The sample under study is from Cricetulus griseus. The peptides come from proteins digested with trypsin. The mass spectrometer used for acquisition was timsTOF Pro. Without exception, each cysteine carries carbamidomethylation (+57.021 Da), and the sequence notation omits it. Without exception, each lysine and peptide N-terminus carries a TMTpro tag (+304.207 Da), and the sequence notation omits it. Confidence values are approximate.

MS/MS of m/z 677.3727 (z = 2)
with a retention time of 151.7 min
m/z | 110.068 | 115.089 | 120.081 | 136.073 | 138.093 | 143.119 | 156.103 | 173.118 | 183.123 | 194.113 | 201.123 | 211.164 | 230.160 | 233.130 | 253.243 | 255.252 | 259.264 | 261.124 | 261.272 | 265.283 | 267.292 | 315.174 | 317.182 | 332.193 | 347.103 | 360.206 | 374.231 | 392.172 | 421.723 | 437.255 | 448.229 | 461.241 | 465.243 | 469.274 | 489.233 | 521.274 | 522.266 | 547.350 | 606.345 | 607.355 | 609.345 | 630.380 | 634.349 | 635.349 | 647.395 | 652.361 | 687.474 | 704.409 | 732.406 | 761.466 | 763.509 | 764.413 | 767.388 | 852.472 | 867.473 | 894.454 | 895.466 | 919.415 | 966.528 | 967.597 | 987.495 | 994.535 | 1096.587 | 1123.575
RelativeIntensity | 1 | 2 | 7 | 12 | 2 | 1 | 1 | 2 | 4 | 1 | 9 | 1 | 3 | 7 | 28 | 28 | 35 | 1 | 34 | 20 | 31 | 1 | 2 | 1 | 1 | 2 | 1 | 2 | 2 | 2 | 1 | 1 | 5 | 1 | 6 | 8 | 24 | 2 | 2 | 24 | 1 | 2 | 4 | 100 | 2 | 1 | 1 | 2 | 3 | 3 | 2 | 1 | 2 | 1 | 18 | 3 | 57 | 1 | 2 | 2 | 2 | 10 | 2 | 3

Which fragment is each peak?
{"465.243": "b1", "522.266": "b2", "635.349": "b3", "732.406": "b4", "895.466": "b5", "994.535": "b6", "1123.575": "b7", "607.355": "a3", "704.409": "a4", "867.473": "a5", "233.130": "int PY-CO", "261.124": "int PY", "489.233": "int PYVE", "136.073": "imm. Y"}

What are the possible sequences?
CGLPYVEVL
Chance of being right: 98%

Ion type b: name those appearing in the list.
b1, b2, b3, b4, b5, b6 and b7.